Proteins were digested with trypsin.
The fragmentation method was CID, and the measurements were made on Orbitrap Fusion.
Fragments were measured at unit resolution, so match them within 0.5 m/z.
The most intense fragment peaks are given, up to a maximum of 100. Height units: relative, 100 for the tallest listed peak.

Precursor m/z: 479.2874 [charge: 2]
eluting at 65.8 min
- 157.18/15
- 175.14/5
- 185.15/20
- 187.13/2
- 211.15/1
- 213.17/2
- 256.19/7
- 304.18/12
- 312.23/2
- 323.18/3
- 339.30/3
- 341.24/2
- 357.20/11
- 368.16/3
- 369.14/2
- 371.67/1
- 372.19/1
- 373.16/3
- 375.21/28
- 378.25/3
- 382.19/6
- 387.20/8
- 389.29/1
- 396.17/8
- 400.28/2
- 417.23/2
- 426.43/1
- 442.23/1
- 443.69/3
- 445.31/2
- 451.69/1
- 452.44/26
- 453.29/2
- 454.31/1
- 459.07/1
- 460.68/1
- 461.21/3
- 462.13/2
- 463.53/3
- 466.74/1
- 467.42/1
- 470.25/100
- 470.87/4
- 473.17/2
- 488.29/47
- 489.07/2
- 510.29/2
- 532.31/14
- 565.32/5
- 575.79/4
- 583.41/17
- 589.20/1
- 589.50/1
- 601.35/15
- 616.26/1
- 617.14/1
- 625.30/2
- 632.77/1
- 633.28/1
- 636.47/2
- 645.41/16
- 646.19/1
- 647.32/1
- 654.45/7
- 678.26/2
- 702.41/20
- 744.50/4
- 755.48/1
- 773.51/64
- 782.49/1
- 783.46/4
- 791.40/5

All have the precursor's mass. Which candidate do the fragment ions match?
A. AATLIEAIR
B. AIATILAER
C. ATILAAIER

AIATILAER, option B.

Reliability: very strong, 99%
Ions assigned: a2 (157.18), y1 (175.14), b2 (185.15), b3 (256.19), y2 (304.18), b4-H2O (339.30), b4 (357.20), y3 (375.21), y7++ (387.20), b5-H2O (452.44), b5-H2O isotope (453.29), precursor-H2O++ (470.25), y4 (488.29), b6-H2O (565.32), b6 (583.41), y5 (601.35), b7-H2O (636.47), b7 (654.45), y6 (702.41), y7 (773.51), b8 (783.46)